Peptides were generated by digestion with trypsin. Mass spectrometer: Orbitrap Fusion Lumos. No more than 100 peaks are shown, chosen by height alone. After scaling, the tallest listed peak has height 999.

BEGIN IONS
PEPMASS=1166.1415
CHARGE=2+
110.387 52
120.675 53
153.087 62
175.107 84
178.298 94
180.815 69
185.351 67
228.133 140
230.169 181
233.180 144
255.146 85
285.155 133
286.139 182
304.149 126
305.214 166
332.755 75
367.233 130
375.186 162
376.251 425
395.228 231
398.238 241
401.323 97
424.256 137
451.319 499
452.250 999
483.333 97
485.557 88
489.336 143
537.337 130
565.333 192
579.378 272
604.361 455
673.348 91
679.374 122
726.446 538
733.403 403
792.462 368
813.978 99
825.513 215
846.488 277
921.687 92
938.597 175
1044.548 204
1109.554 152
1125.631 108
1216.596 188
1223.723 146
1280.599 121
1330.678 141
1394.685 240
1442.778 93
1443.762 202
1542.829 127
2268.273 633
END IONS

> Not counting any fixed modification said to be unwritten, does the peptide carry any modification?
Yes. Mods: a TMTpro tag on the N-terminus, oxidation on M6 and a TMTpro tag on K15.

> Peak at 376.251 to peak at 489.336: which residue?
Taking the difference yields 113.085, in agreement with leucine or isoleucine (L/I), residue mass 113.084.

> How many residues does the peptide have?
Peptide length = 15 residues.

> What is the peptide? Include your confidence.
[+304.2071]-ALDELM[+15.9949]DGDIIVFQK[+304.2071]
Est. probability: 0.99
Close rivals: none close

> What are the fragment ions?
286.139 [internal GDI], 305.214 [intact tag], 376.251 [b1], 451.319 [y1], 489.336 [b2], 579.378 [y2], 604.361 [b3], 726.446 [y3], 733.403 [b4], 825.513 [y4], 846.488 [b5], 938.597 [y5], 1044.548 [b7-CH4SO], 1216.596 [b9-CH4SO], 1223.723 [y8], 1280.599 [b9]

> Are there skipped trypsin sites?
No, none.

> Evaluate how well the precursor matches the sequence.
Theoretical m/z = 1166.1417, thus error = -0.2 ppm.

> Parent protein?
Ubiquitin carboxyl-terminal hydrolase 7 (Usp7, Q6A4J8), residues 757 to 771.